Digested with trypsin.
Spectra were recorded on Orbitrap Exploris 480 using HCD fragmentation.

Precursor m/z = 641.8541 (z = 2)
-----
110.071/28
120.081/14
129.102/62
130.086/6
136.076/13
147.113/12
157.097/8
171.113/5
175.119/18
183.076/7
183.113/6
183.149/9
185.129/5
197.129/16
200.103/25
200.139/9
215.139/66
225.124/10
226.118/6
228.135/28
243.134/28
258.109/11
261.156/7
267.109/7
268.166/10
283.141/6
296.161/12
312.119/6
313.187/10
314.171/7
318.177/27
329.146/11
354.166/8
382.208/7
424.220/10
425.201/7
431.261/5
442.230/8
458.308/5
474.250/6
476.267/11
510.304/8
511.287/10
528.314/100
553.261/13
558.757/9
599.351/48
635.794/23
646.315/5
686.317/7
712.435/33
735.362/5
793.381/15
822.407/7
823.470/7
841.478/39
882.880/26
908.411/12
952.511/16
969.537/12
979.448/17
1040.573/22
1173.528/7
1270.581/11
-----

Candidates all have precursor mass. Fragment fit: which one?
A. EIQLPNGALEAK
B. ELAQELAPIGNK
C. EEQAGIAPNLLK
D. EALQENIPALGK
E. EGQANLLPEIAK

B, ELAQELAPIGNK.

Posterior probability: 99%
Interpreted peaks: 147.113 y1, 261.156 y2, 318.177 y3, 431.261 y4, 528.314 y5, 599.351 y6, 712.435 y7, 841.478 y8, 969.537 y9, 1040.573 y10, 243.134 b2, 314.171 b3, 442.230 b4, 129.102 y1-H2O, 130.086 y1-NH3, 511.287 y5-NH3, 823.470 y8-H2O, 952.511 y9-NH3, 476.267 y9-H2O++, 225.124 b2-H2O, 296.161 b3-H2O, 424.220 b4-H2O, 425.201 b4-NH3, 553.261 b5-H2O, 215.139 a2, 171.113 internal-IG, 185.129 internal-LA, 200.103 internal-AQ, 258.109 internal-QE, 268.166 internal-PIG, 313.187 internal-LAQ, 329.146 internal-AQE, 382.208 internal-PIGN